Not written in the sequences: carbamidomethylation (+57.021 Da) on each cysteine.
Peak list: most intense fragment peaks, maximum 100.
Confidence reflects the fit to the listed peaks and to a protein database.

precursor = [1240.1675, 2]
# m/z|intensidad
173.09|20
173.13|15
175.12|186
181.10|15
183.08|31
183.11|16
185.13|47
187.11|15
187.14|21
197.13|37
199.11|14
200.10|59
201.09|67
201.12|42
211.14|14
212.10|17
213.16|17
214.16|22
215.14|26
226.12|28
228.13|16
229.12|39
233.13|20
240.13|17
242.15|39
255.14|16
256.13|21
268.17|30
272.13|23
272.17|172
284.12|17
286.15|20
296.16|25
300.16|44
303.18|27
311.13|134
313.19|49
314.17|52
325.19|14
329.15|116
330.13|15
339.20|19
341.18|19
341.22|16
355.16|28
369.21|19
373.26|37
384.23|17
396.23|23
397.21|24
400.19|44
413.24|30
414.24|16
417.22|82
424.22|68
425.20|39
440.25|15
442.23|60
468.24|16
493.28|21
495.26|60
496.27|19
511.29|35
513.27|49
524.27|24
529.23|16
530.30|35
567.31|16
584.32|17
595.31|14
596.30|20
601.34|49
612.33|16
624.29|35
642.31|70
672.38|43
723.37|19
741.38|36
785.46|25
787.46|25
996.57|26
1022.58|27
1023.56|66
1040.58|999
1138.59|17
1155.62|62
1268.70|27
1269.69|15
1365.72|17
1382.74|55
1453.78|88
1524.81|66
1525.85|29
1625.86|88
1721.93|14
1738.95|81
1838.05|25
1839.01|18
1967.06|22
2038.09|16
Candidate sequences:
#1 EAQLAEVLTAANLDPGTLAAINQR | 0.99
PTMs: none
Chemical formula: C106H179N31O37
Error: +5.1 ppm
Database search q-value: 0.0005
Precursor neutral mass: 2478.320 Da
Assignments:
1040.58	y10
175.12	y1
311.13	b3-18
329.15	b3
1625.86	y16
1453.78	y14
417.22	y3
1738.95	y17
642.31	b6
424.22	b4-18
201.09	b2
1524.81	y15
1023.56	y10-17
1155.62	y11
495.26	b5-18
442.23	b4
200.10	int. AQ
1382.74	y13
314.17	int. LAE
601.34	y5
313.19	int. AQL
513.27	b5
185.13	int. LA
400.19	y3-17
300.16	int. AEV
672.38	y6
201.12	int. EV-28
425.20	b4-17
242.15	int. QL
229.12	int. EV
197.13	int. LT-18
741.38	b7
530.30	y4
183.08	b2-18
413.24	int. LAEV
1268.70	y12
303.18	y2
1022.58	y10-18
215.14	int. LT
785.46	y7
296.16	int. LAE-18
214.16	int. QL-28
1967.06	y19
256.13	int. PGT
187.14	int. LT-28
286.15	y2-17
173.09	a2
369.21	int. PGTL
723.37	b7-18
1365.72	y13-17
213.16	int. VL
384.23	int. AQLA
1138.59	y11-17
228.13	int. NL
414.24	a4
2038.09	y20
440.25	int. PGTLA
1721.93	y17-17

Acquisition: The sample derives from Chlamydomonas reinhardtii. Sample conditions: strain: M32; genotype: wild type; material: isolated cilia. The peptides come from proteins digested with trypsin. Tandem mass spectra were obtained on Q Exactive HF by means of HCD fragmentation.